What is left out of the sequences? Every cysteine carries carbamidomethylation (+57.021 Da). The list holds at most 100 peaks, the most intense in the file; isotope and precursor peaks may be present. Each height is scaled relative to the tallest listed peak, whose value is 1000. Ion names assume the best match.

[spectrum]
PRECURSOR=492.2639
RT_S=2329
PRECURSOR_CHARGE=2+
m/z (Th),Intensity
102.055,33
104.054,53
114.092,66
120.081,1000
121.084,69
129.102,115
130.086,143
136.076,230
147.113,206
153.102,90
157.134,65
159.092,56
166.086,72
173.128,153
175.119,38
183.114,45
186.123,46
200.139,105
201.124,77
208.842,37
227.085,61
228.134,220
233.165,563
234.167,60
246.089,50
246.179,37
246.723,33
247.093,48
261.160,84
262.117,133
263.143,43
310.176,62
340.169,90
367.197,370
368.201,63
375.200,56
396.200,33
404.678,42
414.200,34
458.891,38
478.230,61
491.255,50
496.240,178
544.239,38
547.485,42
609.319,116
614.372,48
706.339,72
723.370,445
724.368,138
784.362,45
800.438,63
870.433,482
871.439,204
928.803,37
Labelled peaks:
m/z 147.113: y1 +K
m/z 310.176: y2 +Y
m/z 367.197: y3 +G
m/z 496.240: y4 +E
m/z 609.319: y5 +L
m/z 723.370: y6 +N
m/z 870.433: y7 +F
m/z 261.160: b2 +IF
m/z 375.200: b3 +N
m/z 129.102: y1-H2O
m/z 130.086: y1-NH3
m/z 478.230: y4-H2O
m/z 706.339: y6-NH3
m/z 233.165: a2
m/z 200.139: internal-NL-CO
m/z 228.134: internal-NL
m/z 262.117: internal-FN
m/z 414.200: internal-NLEG
m/z 102.055: E immonium
m/z 120.081: F immonium
m/z 136.076: Y immonium
m/z 121.084: F immonium iso1
m/z 234.167: a2 iso1
m/z 368.201: y3 iso1
m/z 724.368: y6 iso1
m/z 871.439: y7 iso1
Assignment: IFNLEGYK
Est. probability: 0.99
Modified residues: none
Error: +0.9 ppm
Intensity explained: 77%
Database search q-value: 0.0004
Stretches of unproven order: none

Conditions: For digestion, trypsin was used. Acquisition: HCD on Q Exactive HF.